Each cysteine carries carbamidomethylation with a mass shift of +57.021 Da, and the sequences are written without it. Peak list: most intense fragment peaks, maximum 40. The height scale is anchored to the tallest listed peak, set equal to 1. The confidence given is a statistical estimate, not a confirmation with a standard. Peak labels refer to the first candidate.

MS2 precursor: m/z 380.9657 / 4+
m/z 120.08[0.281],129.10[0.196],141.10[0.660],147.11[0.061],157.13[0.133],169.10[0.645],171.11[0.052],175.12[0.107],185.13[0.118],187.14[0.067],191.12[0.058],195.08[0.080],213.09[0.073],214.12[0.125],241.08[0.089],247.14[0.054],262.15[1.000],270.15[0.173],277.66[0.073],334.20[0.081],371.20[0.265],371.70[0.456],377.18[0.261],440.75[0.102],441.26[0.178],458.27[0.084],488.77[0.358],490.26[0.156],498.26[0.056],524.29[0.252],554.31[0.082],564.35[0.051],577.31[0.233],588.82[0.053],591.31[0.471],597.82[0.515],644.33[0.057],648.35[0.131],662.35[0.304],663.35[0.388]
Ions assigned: 147.11: y1, 191.12: y3²⁺, 488.77: y9²⁺, 524.29: y10²⁺, 597.82: y11²⁺, 171.11: b2, 129.10: y1-H2O, 588.82: y11-H2O²⁺, 214.12: int(GGV), 120.08: immonium F
Proposed peptide: LGGVFAPRPTSGPHK - 90%
Modifications: none
Elemental formula: C69H109N21O18
Monoisotopic mass: 1519.8259 Da
Error: +5.1 ppm
Bonds covered: 6 of 14
Source protein: Small ribosomal subunit protein eS4 (WBGene00272273, A0A2A6B4I6)
Observed mass: 1519.834 Da

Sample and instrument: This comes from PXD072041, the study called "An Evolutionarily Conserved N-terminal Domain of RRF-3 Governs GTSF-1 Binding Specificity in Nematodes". The study's record names Caenorhabditis briggsae and Pristionchus pacificus. Experimental condition: material: whole animals (gravid adults); genotype: wild type; treatment: IgG control (rabbit IgG); time: adult; extract: immunoprecipitation. Peptides were generated by digestion with trypsin. The measurements used Q Exactive Plus as the mass spectrometer and HCD for fragmentation.